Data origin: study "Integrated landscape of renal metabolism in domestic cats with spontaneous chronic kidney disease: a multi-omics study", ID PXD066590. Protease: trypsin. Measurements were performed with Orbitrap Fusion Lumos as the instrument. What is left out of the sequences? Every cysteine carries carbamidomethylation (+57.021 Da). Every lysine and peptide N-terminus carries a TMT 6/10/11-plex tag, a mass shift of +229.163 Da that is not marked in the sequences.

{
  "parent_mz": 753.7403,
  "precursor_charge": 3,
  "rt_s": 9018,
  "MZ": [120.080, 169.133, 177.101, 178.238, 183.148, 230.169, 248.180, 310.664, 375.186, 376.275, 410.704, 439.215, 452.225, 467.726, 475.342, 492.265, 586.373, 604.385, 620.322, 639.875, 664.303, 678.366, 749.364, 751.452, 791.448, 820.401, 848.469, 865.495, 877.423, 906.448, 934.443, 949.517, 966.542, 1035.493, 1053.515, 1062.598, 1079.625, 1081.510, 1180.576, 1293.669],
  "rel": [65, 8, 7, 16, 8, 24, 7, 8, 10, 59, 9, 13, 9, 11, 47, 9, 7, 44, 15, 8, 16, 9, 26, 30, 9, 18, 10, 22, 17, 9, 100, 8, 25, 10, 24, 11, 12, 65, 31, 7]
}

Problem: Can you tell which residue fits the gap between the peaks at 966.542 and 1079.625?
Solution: The difference is 113.083, which corresponds to leucine or isoleucine (L/I), residue mass 113.084.

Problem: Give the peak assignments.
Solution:
mz,ion
376.275,y1 +K
475.342,y2 +V
604.385,y3 +E
751.452,y4 +F
865.495,y5 +N
966.542,y6 +T
1079.625,y7 +L
492.265,b2 +DF
620.322,b3 +Q
749.364,b4 +E
820.401,b5 +A
877.423,b6 +G
934.443,b7 +G
1081.510,b8 +F
1180.576,b9 +V
1293.669,b10 +L
586.373,y3-H2O
848.469,y5-NH3
949.517,y6-NH3
1062.598,y7-NH3
906.448,a7
1053.515,a8
120.080,F immonium
230.169,cleaved tag

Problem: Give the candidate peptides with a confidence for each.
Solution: DFQEAGGFVLTNFEVK
Posterior probability: 0.99
Other possibilities: none close

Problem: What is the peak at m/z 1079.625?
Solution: Ion y7 is the peak at m/z 1079.625: the last 7 residues (LTNFEVK), charge 1+.

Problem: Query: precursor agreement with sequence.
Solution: The expected m/z is 753.7402, making the error +0.1 ppm.

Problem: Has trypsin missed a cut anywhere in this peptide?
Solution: The peptide contains none.